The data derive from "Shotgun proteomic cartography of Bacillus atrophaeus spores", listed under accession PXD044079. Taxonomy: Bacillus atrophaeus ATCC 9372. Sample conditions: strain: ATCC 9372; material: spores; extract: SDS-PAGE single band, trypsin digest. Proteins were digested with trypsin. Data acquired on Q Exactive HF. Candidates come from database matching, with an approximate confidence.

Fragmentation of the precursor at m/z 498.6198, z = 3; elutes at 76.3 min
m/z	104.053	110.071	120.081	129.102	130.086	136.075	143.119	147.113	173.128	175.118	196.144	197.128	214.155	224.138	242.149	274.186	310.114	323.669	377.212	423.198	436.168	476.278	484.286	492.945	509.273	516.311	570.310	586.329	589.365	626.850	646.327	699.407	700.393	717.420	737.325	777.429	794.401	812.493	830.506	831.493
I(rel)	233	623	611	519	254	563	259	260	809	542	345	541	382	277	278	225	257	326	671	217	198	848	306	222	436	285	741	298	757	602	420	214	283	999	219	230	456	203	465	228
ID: QLLGDHLQIVTTR [confident, 99%]
Mods: none
Formula: C65H112N20O20
Mass error: +0.9 ppm
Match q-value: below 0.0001
Neutral mass: 1492.838 Da
Fragment annotation:
110.071  imm(H)
175.118  y1
214.155  a2
224.138  b2-H2O
242.149  b2
310.114  int. GDH
323.669  b6-H2O^2
377.212  y3
423.198  int. LGDH
476.278  y4
484.286  y8^2
492.945  p-NH3^3
509.273  b5-H2O
570.310  y10^2
589.365  y5
626.850  y11^2
646.327  b6-H2O
699.407  y6-H2O
700.393  y6-NH3
717.420  y6
777.429  b7
812.493  y7-H2O
830.506  y7